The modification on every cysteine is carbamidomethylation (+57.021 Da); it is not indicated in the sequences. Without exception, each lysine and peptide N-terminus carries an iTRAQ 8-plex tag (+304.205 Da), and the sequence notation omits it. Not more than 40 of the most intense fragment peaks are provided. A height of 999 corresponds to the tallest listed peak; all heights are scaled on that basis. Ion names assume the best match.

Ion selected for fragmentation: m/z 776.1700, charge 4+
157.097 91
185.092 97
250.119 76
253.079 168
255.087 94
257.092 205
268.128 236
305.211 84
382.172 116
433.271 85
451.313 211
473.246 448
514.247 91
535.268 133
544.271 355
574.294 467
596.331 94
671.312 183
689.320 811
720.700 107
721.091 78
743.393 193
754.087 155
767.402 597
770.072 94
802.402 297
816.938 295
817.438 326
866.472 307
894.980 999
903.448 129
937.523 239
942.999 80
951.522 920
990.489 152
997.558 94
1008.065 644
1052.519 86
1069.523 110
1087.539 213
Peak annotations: y4 = 473.246, y5 +T = 574.294, y6 +D = 689.320, y7 +I = 802.402, y8 +T = 903.448, y9 +S = 990.489, y10 +P = 1087.539, y10^2 = 544.271, b1 +Q = 433.271, b2 +Y = 596.331, b10^2 = 767.402, b11^2 +V = 816.938, b12^2 +V = 866.472, b13^2 +G = 894.980, b14^2 +I = 951.522, b15^2 +L = 1008.065, y6-18 = 671.312, y10-18 = 1069.523, y10-18^2 = 535.268, internal VG = 157.097, internal PS = 185.092, internal PSTID = 514.247, whole tag = 305.211, b11^2+i = 817.438
Matches:
  QYFPNLDTLHVVGILPSTIDTPSNR: 0.99
Molecular formula: C133[13C]7H221N36[15N]O42
Calculated mass: 3100.6500 Da
Precursor error: +0.3 ppm
Bonds covered: 14 of 24
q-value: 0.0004
Source protein: Dihydropteridine reductase (PHATR_21181, B5Y453)
Position in protein: 244-268
Protein's organism: Phaeodactylum tricornutum

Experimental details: Sample from Phaeodactylum tricornutum. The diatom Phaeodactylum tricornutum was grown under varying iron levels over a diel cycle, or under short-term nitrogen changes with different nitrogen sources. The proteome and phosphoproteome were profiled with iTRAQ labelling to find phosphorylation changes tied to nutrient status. Experimental condition: material: cells. The digesting enzyme was trypsin. For these measurements the instrument was LTQ Orbitrap Velos.